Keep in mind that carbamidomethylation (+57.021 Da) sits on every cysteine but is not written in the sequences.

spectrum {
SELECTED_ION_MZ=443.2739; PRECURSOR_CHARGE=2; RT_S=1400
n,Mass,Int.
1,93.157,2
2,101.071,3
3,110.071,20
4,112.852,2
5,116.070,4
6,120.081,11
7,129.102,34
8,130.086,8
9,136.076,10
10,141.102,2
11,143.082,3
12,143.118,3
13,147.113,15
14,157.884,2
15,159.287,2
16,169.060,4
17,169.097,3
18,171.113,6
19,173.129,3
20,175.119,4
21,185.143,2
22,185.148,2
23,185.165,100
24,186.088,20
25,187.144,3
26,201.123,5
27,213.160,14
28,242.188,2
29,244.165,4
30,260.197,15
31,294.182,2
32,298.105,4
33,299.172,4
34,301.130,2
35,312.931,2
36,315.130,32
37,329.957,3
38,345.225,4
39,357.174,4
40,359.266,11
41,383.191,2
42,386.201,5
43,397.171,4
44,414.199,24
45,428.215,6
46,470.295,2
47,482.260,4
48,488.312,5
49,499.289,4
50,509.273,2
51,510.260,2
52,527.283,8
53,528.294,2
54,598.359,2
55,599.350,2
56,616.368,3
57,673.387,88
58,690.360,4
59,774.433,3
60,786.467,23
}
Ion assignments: immonium Q = 101.071, y1-H2O = 129.102, y1-NH3 = 130.086, int(IG-CO) = 143.118, y1 = 147.113, int(IG) = 171.113, a2 = 185.165, int(GQ) = 186.088, b2 = 213.160, a3 = 242.188, y2 = 260.197, int(IGQ) = 299.172, int(GQE) = 315.130, y3 = 359.266, int(GQEV) = 414.199, int(IGQE) = 428.215, y4-H2O = 470.295, y4 = 488.312, a5 = 499.289, b5-H2O = 509.273, b5-NH3 = 510.260, b5 = 527.283, y5-H2O = 598.359, y5 = 616.368, y6 = 673.387, y7 = 786.467
Possible identities: {"VIGQEVIK": "confident"}
Chemical formula: C40H72N10O12
Theoretical neutral mass: 884.5331 Da
Mass error: +0.1 ppm
Bonds covered: 7 of 7
Precursor neutral mass: 884.533 Da
Stretches of unproven order: none

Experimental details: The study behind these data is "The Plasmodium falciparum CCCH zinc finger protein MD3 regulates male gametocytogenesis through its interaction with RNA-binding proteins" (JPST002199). The sample: organism: Plasmodium falciparum. Proteolytic enzyme: trypsin. Which fragmentation method? HCD.